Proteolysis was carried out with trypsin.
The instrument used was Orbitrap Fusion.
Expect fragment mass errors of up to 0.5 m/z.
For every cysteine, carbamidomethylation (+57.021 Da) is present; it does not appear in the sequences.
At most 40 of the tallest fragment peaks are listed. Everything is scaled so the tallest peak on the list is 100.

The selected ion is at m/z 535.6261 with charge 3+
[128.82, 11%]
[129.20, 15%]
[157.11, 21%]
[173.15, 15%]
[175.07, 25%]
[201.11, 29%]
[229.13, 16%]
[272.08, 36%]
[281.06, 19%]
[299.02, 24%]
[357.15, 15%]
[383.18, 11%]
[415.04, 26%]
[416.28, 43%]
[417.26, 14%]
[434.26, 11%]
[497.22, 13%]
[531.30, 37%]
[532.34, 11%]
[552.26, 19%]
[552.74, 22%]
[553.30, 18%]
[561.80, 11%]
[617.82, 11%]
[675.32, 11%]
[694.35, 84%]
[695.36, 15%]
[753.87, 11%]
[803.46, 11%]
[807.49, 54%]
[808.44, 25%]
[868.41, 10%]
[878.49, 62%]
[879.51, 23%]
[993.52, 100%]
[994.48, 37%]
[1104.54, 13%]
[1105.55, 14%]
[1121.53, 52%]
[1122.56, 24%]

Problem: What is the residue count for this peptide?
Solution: A total of 14 residues.

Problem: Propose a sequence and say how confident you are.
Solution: VGVDLQDALYDLKR - near certain, 99%

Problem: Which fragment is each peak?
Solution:
| m/z | ion |
|---|---|
| 175.07 | y1 |
| 416.28 | y3 |
| 531.30 | y4 |
| 694.35 | y5 |
| 807.49 | y6 |
| 878.49 | y7 |
| 993.52 | y8 |
| 497.22 | y8 2+ |
| 1121.53 | y9 |
| 561.80 | y9 2+ |
| 617.82 | y10 2+ |
| 675.32 | y11 2+ |
| 753.87 | y13 2+ |
| 157.11 | b2 |
| 1104.54 | y9-NH3 |
| 552.26 | y9-H2O 2+ |
| 417.26 | y3 isotope |
| 532.34 | y4 isotope |
| 695.36 | y5 isotope |
| 808.44 | y6 isotope |
| 879.51 | y7 isotope |
| 994.48 | y8 isotope |
| 1122.56 | y9 isotope |